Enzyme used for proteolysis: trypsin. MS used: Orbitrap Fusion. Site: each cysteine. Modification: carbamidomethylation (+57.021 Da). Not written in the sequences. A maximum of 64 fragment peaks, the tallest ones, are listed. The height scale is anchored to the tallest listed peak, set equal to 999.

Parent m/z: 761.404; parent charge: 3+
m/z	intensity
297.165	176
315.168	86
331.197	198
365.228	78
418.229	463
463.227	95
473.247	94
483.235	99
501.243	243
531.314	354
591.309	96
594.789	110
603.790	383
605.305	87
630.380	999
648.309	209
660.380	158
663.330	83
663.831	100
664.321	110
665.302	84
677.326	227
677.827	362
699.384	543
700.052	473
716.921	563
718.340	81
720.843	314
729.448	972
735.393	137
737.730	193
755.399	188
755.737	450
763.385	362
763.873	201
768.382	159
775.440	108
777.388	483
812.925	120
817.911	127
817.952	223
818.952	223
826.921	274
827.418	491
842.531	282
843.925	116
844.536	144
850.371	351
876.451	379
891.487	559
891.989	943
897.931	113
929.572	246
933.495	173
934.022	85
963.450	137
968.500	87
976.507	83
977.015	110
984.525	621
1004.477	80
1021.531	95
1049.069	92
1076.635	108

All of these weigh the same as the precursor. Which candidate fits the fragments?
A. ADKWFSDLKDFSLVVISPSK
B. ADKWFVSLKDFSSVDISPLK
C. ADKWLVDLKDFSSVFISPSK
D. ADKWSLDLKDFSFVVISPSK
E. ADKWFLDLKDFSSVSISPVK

Answer A: ADKWFSDLKDFSLVVISPSK. The number of matched b and y ions is 26 for A, 6 for B, 9 for C, 14 for D and 11 for E.

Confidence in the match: 99%
Ion assignments:
315.168	b3
331.197	y3
365.228	y7 2+
418.229	y4
473.247	a4
483.235	b4-H2O
501.243	b4
531.314	y5
594.789	b10-H2O 2+
603.790	b10 2+
630.380	y6
648.309	b5
660.380	y12 2+
677.326	b11 2+
677.827	b11 2+ M+1
699.384	y18 3+
716.921	y13 2+
720.843	b12 2+
729.448	y7
737.730	y19 3+
755.399	parent-H2O 3+
755.737	parent-NH3 3+
768.382	b13-H2O 2+
777.388	b13 2+
817.911	b14-H2O 2+
817.952	y15 2+
826.921	b14 2+
827.418	b14 2+ M+1
842.531	y8
850.371	b7
876.451	b15 2+
891.487	y16 2+
891.989	y16 2+ M+1
929.572	y9
963.450	b8
976.507	b17 2+
977.015	b17 2+ M+1
984.525	y17 2+
1076.635	y10